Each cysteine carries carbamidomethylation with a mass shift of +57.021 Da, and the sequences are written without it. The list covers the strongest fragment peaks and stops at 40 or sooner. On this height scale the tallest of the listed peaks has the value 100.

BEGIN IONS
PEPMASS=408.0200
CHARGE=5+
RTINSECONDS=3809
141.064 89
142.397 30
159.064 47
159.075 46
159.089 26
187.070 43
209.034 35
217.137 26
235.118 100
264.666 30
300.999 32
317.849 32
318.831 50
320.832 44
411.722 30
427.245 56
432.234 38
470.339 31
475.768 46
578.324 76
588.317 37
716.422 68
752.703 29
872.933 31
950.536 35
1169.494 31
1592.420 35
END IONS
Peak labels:
- 716.42: y5
- 427.25: y6²⁺ +H
- 950.54: y7 +P
- 475.77: y7²⁺
- 187.07: b2 +AD
- 159.08: a2
- 159.09: immonium W
Peptide candidates: {"ADAMLLDLKDPHWLNRK": "highly likely, 90%"}
Formula: C91H146N26O25S | Mass error: -1.8 ppm | Intensity explained: 27% | Backbone bonds with an ion: 4 of 16 | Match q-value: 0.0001 | Protein: HEAT repeat domain-containing protein (NITMOv2_4495, A0A0K2GJ17) | Position in protein: 101-117 | Organism: Nitrospira moscoviensis | Neutral mass: 2035.064 Da | Residues the ladder does not order: A1-D2, A3-D10, W13-K17

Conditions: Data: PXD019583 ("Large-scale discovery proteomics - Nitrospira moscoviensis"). This one is from Nitrospira moscoviensis. Proteolysis: trypsin. Mass spectrometer used: Q Exactive.